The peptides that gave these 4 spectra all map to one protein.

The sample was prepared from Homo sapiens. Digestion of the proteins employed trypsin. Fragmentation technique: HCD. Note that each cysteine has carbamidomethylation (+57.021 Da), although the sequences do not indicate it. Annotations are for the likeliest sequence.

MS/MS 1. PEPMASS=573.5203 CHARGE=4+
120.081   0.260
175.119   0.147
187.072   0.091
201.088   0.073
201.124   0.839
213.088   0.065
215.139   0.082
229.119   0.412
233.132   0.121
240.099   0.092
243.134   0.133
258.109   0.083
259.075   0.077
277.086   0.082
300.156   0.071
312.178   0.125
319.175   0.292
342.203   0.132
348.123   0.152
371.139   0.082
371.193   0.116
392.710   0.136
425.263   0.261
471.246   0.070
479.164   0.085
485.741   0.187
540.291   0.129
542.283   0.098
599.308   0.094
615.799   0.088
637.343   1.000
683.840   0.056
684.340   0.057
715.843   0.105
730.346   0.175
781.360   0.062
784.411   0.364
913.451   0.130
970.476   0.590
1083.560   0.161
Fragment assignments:
175.119 → y1+ +R
312.178 → y2+ +H
425.263 → y3+ +L
540.291 → y4+ +D
637.343 → y5+ +P
319.175 → y5++
784.411 → y6+ +F
392.710 → y6++
913.451 → y7+ +E
970.476 → y8+ +G
485.741 → y8++
1083.560 → y9+ +I
542.283 → y9++
615.799 → y10++ +M(ox)
715.843 → y12++ +AE
781.360 → y13++ +M
229.119 → b2+ +DL
342.203 → b3+ +L
471.246 → b4+ +E
599.308 → b5+ +Q
730.346 → b6+ +M
683.840 → y12-CH4SO++
201.124 → a2+
187.072 → internal GE
201.088 → internal AE
213.088 → internal PD
215.139 → internal LE-CO
240.099 → internal EQ-H2O
243.134 → internal LE
258.109 → internal EQ
259.075 → internal EM(ox)-H2O
277.086 → internal EM(ox)
300.156 → internal IGE
348.123 → internal AEM(ox)
371.193 → internal LEQ
479.164 → internal MAEM(ox)
120.081 → immonium F
684.340 → y12-CH4SO++ M+1
Potential peptides:
1. DLLEQMMAEM(ox)IGEFPDLHR | 0.98

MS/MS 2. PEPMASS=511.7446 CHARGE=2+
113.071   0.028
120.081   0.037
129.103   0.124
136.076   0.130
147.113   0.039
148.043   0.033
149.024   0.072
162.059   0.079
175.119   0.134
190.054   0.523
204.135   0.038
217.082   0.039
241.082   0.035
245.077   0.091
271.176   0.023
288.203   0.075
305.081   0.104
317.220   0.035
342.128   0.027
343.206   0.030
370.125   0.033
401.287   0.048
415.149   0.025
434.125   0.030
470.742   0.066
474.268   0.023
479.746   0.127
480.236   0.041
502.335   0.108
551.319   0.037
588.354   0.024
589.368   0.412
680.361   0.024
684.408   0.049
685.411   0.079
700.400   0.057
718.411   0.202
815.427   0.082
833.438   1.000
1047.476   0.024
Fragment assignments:
175.119 → y1+ +R
288.203 → y2+ +L
401.287 → y3+ +L
502.335 → y4+ +T
589.368 → y5+ +S
718.411 → y6+ +E
833.438 → y7+ +D
190.054 → b1+ +(ac)-M(ox)
305.081 → b2+ +D
434.125 → b3+ +E
271.176 → y2-NH3+
700.400 → y6-H2O+
815.427 → y7-H2O+
241.082 → b2-CH4SO+
370.125 → b3-CH4SO+
162.059 → a1+
479.746 → prec-CH4SO++
217.082 → internal ES
245.077 → internal DE
Potential peptides:
1. (ac)-M(ox)DESTLLR | 0.99

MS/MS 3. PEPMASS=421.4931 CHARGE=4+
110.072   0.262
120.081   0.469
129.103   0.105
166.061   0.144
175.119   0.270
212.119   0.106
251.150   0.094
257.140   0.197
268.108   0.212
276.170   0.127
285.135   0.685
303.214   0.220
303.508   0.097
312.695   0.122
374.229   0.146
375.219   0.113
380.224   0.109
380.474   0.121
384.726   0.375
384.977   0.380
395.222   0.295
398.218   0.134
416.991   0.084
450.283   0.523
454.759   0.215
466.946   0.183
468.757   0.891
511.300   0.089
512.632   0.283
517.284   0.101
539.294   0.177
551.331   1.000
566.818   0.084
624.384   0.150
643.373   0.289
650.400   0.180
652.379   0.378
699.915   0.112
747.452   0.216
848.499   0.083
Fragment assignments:
175.119 → y1+ +R
303.214 → y2+ +K
450.283 → y3+ +F
551.331 → y4+ +T
276.170 → y4++
650.400 → y5+ +V
747.452 → y6+ +P
374.229 → y6++
643.373 → y11++
699.915 → y12++ +L
466.946 → y12+++
512.632 → y13+++ +H
384.726 → y13++++
285.135 → b2+ +FH
398.218 → b3+ +L
468.757 → b8++
517.284 → b9++ +P
566.818 → b10++ +V
257.140 → a2+
416.991 → prec-H2O++++
251.150 → internal HL
110.072 → immonium H
120.081 → immonium F
384.977 → y13++++ M+1
Potential peptides:
1. FHLGDRPIPVTFKR | 0.99

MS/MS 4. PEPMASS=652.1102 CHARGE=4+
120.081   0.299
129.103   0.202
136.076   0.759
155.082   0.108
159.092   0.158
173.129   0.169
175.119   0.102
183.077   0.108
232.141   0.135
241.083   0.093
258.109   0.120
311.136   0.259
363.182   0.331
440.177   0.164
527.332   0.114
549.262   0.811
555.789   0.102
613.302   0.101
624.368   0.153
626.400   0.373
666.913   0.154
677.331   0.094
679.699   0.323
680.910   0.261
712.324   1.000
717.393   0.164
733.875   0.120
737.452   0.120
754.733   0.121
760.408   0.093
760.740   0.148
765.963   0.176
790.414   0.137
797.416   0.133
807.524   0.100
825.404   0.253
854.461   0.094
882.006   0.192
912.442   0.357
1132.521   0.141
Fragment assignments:
175.119 → y1+ +R
232.141 → y2+ +G
363.182 → y3+ +M
549.262 → y4+ +W
712.324 → y5+ +Y
825.404 → y6+ +L
912.442 → y7+ +S
1132.521 → y9+ +GY
527.332 → b5+
626.400 → b6+ +V
624.368 → b12++
680.910 → b13++ +L
737.452 → b14++ +L
765.963 → b15++ +G
807.524 → b8-H2O+
882.006 → b17-H2O++
120.081 → immonium F
136.076 → immonium Y
159.092 → immonium W
Potential peptides:
1. VSRLAVKAAFFGLLGYSLYWMGR | 0.99

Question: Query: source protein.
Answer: TraB domain-containing protein (TRABD, Q9H4I3).

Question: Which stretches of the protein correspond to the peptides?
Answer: MDESTLLR (117-124), FHLGDRPIPVTFKR (186-199), DLLEQMMAEMIGEFPDLHR (235-253), VSRLAVKAAFFGLLGYSLYWMGR (329-351).

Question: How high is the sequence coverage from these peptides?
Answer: The coverage comes to 64 of 376 residues, or 17%.